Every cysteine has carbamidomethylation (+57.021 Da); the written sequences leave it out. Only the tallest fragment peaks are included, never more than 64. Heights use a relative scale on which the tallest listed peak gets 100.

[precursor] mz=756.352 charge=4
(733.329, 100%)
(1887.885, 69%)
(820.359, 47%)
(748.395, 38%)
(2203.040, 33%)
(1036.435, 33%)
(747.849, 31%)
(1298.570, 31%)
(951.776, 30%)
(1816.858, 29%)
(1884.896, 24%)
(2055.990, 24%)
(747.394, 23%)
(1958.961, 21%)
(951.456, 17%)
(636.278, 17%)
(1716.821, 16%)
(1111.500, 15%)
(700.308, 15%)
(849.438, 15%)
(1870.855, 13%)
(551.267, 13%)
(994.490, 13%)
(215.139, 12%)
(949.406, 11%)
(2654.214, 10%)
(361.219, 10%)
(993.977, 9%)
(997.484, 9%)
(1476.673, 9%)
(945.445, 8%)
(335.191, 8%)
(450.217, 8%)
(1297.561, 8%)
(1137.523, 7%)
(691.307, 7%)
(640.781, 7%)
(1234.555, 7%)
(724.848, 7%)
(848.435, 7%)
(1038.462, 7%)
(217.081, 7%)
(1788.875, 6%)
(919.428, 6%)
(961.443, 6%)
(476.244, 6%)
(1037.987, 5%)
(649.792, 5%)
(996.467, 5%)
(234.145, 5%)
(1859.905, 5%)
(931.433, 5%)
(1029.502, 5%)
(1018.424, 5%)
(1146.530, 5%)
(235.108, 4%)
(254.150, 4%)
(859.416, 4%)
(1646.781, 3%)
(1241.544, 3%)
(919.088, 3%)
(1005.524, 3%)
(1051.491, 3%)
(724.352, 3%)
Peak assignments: y3 at 361.219; y4 at 476.244; y5 at 636.278; y6 at 733.329; y7 at 820.359; y8 at 949.406; y9 at 1036.435; y17++ at 945.445; b9++ at 450.217; b10 at 996.467; b17 at 1816.858; b18 at 1887.885; b19++ at 993.977; b21 at 2203.040; y9-H2O at 1018.424; b18-NH3 at 1870.855; b20-H2O at 2055.990; internal SE at 217.081
Interpretation: GNPTCVGGRPHRPETAEAVSESPCDSVR
Reliability: 90%
Mods: only the fixed ones | Calculated mass: 3021.3781 Da | Matched intensity: 47% | Cleavages seen: 12 of 27 | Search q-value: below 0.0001 | Species: Sordaria macrospora | Neutral mass: 3021.379 Da

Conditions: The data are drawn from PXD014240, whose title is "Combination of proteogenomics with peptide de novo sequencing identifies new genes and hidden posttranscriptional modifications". This one is from Sordaria macrospora. Recorded for this sample: strain: R19027 (wild type); genotype: wild type; genome: PRJNA391581; material: mycelium; time: 7 days; medium: BMM liquid medium; method: trypsin digestion, pH 8. Protease for the digest: trypsin.